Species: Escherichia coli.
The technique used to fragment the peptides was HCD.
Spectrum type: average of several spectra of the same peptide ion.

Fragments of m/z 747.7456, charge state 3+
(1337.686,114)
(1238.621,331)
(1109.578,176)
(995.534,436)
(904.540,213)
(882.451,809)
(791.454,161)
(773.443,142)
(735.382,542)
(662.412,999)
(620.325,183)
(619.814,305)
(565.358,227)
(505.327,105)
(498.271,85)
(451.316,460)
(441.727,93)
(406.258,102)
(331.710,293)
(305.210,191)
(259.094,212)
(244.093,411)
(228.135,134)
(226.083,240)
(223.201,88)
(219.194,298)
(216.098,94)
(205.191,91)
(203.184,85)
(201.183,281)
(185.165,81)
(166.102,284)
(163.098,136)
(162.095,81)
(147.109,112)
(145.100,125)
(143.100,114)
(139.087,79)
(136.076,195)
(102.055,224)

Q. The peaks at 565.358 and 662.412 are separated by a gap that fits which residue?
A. Gap 97.054: proline (P), residue mass 97.053.

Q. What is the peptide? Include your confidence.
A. (+304.21)-TVDDFINEVIEPNK(+304.21) [0.99]

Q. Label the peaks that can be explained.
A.
mz,ion
662.412,y(3)+
882.451,b(5)+
735.382,b(4)+
451.316,y(1)+
995.534,b(6)+
244.093,int NE
1238.621,b(8)+
331.710,y(3)++
226.083,int NE-H2O
565.358,y(2)+
102.055,imm E
904.540,y(5)+
305.210,whole tag
1109.578,b(7)+
791.454,y(4)+
773.443,y(4)-H2O+
228.135,int IN
1337.686,b(9)+
505.327,b(2)+
406.258,b(1)+
216.098,int NE-CO

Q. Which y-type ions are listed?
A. y1, y2, y3, y4 and y5.

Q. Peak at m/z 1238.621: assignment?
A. m/z 1238.621 is labelled b(8)+, which refers to the first 8 residues (TVDDFINE), charge 1+.

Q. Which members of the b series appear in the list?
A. b1, b2, b4, b5, b6, b7, b8 and b9.